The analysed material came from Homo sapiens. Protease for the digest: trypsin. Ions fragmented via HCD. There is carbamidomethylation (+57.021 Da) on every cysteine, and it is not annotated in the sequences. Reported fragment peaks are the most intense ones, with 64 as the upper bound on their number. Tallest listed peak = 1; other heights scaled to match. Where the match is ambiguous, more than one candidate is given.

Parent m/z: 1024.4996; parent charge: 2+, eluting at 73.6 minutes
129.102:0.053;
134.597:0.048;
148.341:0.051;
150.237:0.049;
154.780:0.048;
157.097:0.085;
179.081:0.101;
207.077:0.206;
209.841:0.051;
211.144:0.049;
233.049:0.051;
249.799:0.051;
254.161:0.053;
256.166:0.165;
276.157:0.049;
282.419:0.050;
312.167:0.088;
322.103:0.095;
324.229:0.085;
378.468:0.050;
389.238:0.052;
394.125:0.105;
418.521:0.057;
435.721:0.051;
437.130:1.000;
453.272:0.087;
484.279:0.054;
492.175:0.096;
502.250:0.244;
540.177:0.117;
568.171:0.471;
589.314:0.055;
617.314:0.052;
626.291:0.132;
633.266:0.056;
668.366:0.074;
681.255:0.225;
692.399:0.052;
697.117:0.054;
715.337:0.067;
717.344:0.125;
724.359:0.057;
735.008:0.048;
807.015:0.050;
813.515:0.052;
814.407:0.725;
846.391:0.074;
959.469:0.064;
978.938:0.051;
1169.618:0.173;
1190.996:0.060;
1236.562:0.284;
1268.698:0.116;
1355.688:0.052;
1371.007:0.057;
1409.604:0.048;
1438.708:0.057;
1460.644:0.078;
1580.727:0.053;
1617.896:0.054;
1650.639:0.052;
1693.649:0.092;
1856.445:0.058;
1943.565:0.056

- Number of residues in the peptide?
  Length: 17 residues.

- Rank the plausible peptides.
  [Carbamyl]-YDDMLVVPIIENTPEEK
Estimated confidence: secure, 99%

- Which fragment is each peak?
  y2+ at 276.157 | y4+ at 502.250 | y6+ at 717.344 | y7+ at 846.391 | y8+ at 959.469 | y10+ at 1169.618 | b1+ at 207.077 | b2+ at 322.103 | b3+ at 437.130 | b4+ at 568.171 | b5+ at 681.255 | y1-H2O+ at 129.102 | a1+ at 179.081 | a4+ at 540.177 | int PI at 211.144 | int PII at 324.229 | int PIIE at 453.272 | int PIIENT at 668.366

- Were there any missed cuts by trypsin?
  None were missed.

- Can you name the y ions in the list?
  y2, y4, y6, y7, y8 and y10.